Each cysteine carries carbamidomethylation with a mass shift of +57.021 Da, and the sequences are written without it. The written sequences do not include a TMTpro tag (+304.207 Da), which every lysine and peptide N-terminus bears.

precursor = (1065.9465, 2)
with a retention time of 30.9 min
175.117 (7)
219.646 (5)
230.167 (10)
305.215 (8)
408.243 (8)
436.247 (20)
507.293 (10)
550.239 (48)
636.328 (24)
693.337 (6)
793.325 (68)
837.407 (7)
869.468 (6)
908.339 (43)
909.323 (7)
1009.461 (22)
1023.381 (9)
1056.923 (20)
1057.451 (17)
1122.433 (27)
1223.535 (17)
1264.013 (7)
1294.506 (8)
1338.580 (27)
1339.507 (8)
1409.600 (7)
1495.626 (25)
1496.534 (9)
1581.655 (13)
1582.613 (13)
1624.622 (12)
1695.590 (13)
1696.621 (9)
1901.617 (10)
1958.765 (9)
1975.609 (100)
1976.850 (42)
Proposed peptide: MAEGGSGDVDDAGDCSGAR
Probability correct: 99%
Mods: only the fixed ones; Monoisotopic mass: 2129.8915 Da; Share of listed intensity explained: 56%; Bond coverage: 11 of 18; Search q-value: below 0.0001
Fragment assignments: 175.117 = y1 | 305.215 = cleaved tag | 436.247 = b1 | 507.293 = b2 | 550.239 = y5 | 636.328 = b3 | 793.325 = y8 | 837.407 = b6 | 908.339 = y9 | 1009.461 = b8 | 1023.381 = y10 | 1057.451 = parent-NH3^2 | 1122.433 = y11 | 1223.535 = b10 | 1294.506 = y13 | 1338.580 = b11 | 1409.600 = b12 | 1581.655 = b14 | 1624.622 = y17

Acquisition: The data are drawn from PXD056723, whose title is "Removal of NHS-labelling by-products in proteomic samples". Organisms in this study: Homo sapiens and Bos taurus. Recorded for this sample: strain: Expi293; material: cell line tryptic peptides; treatment: Tris quench. Enzyme used for proteolysis: trypsin. Which instrument and fragmentation? Orbitrap Ascend and HCD.